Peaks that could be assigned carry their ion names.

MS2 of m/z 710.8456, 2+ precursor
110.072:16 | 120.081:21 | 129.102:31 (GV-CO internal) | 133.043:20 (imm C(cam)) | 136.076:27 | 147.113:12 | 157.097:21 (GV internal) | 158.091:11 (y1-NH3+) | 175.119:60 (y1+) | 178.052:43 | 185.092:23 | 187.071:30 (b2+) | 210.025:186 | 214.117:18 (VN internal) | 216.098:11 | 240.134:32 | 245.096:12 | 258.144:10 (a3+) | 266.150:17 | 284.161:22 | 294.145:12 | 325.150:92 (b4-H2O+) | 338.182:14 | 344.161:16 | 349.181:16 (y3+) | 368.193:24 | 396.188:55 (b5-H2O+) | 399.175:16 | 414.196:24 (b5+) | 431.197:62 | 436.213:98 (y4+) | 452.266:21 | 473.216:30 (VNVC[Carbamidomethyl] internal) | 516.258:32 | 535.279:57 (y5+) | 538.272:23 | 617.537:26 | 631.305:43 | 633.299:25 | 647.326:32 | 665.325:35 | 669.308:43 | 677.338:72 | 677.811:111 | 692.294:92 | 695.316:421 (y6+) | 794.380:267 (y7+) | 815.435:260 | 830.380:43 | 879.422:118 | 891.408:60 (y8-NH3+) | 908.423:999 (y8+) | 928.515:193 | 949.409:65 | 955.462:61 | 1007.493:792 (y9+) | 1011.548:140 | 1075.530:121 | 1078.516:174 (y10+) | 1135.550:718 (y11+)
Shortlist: {"EGVGAVNVC[Carbamidomethyl]VSSSR": "almost certain"}
Modifications: carbamidomethylation on C9
Molecular formula: C56H97N19O22S
Share of listed intensity explained: 65%
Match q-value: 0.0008
Measured neutral mass: 1419.677 Da

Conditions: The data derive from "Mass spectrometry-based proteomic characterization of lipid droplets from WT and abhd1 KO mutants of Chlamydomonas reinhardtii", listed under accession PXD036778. This sample is of Chlamydomonas reinhardtii origin. Sample details: material: isolated lipid droplets; treatment: nitrogen starvation; genotype: abhd1-1 knockout. Protease: trypsin. What were the spectra measured on? Q Exactive HF.